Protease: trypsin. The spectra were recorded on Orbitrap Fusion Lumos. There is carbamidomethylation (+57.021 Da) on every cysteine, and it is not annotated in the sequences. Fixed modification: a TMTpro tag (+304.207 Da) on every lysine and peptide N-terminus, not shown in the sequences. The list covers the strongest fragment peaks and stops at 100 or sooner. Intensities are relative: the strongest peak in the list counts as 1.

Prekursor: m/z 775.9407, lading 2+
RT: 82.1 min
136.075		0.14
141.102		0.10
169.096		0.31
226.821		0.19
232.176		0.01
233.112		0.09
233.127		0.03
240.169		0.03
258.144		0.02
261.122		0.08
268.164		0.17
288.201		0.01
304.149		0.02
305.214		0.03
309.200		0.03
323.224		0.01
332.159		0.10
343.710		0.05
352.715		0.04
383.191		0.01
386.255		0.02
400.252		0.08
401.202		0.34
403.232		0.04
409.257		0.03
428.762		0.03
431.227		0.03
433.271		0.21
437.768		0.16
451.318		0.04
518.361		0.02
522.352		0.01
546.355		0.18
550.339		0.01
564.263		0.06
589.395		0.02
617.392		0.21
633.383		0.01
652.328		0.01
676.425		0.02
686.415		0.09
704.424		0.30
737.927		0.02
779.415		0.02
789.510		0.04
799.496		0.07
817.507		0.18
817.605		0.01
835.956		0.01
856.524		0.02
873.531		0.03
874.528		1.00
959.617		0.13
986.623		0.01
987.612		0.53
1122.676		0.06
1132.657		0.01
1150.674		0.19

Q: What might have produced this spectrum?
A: {"QIASLGIYPAVD": "near certain"}

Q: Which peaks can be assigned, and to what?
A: immonium Y (136.075), internal PA-CO (141.102), internal PA (169.096), y2 (233.112), internal YP-CO (233.127), internal SLG (258.144), internal YP (261.122), internal PAV (268.164), y3 (304.149), cleaved tag (305.214), internal YPA (332.159), y4-H2O (383.191), y4 (401.202), internal GIYP (431.227), b1 (433.271), a2 (518.361), b2 (546.355), y5 (564.263), a3 (589.395), b3 (617.392), a4 (676.425), b4-H2O (686.415), b4 (704.424), a5 (789.510), b5-H2O (799.496), b5 (817.507), b6-H2O (856.524), b6 (874.528), a7 (959.617), b7 (987.612), a8 (1122.676), b8-H2O (1132.657), b8 (1150.674)

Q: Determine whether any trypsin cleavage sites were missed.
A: None present.

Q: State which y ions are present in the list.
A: y2, y3, y4 and y5.

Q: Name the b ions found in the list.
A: b1, b2, b3, b4, b5, b6, b7 and b8.